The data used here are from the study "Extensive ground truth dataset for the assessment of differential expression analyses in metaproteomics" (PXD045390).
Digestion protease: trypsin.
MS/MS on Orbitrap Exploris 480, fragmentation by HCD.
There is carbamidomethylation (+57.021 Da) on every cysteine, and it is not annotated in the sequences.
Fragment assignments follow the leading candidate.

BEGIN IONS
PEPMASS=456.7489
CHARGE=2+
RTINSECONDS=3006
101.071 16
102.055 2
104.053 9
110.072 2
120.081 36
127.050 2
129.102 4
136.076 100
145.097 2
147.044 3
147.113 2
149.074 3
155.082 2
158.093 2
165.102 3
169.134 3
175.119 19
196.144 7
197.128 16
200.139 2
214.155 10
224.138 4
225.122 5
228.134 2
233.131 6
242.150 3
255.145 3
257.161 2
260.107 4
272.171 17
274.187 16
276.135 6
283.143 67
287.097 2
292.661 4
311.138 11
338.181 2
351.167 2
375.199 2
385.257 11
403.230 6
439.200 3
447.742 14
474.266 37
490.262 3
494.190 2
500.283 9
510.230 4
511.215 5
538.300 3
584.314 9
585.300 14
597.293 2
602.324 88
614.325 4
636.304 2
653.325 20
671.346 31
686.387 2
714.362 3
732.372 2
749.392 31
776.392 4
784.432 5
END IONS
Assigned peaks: 175.119 y1; 272.171 y2; 385.257 y3; 500.283 y4; 614.325 y5; 671.346 y6; 784.432 y7; 242.150 b2; 158.093 y1-NH3; 255.145 y2-NH3; 597.293 y5-NH3; 224.138 b2-H2O; 225.122 b2-NH3; 510.230 b5-H2O; 511.215 b5-NH3; 101.071 a1; 214.155 a2; 447.742 prec-H2O^2; 287.097 int GND
Candidate peptides:
* QLGNDLPR [secure, 99%]
PTMs: none; Molecular formula: C38H65N13O13; Explained intensity: 23%; Cleavages seen: 7 of 7; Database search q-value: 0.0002; Measured neutral mass: 911.483 Da; Order not shown by the fragments: none
Probably co-isolated: YFQAEVR, 2+, precursor 456.73. Ions: 274.187 y2; 311.138 b2; 403.230 y3; 439.200 b3; 474.266 y4; 602.324 y5; 749.392 y6